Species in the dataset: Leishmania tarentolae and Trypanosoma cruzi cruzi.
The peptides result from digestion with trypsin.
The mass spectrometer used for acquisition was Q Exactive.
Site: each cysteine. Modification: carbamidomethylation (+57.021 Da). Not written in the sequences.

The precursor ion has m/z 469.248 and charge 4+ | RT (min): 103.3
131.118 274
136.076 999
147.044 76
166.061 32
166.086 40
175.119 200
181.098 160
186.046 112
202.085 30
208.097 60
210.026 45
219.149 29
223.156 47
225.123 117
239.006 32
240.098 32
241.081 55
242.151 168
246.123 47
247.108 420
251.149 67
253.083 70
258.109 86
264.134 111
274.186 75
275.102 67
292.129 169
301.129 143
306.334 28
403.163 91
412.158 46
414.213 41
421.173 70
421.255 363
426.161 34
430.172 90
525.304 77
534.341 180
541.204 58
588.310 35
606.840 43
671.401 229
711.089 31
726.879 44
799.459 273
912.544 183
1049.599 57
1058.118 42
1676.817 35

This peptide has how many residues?
The peptide is 14 residues long.

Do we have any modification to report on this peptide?
Modifications to report: none.

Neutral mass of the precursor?
1872.963 Da, from (m/z − 1.00728) × 4.

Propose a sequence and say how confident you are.
* IQYQEYHLQHLFVR [0.99]

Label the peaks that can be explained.
175.119 = y1 | 274.186 = y2 | 421.255 = y3 | 534.341 = y4 | 671.401 = y5 | 799.459 = y6 | 912.544 = y7 | 1049.599 = y8 | 525.304 = y8^2 | 606.840 = y9^2 | 242.151 = b2 | 726.879 = y11-NH3^2 | 225.123 = b2-NH3 | 223.156 = int(HL-CO) | 240.098 = int(QE-H2O) | 251.149 = int(HL) | 258.109 = int(QE) | 264.134 = int(QY-CO) | 292.129 = int(QY) | 301.129 = int(YH) | 403.163 = int(YQE-H2O) | 414.213 = int(YHL) | 421.173 = int(YQE) | 430.172 = int(EYH) | 136.076 = immonium Y

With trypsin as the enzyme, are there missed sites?
No, none.

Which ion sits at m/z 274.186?
The m/z 274.186 peak is y2, meaning the last 2 residues (VR), charge 1+.

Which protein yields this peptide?
Uncharacterized protein (LtaPh_2211700, A0A640KGL0, Leishmania tarentolae), residues 98 to 111.

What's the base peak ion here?
The ion at m/z 136.076 is immonium Y, corresponding to the immonium ion of tyrosine.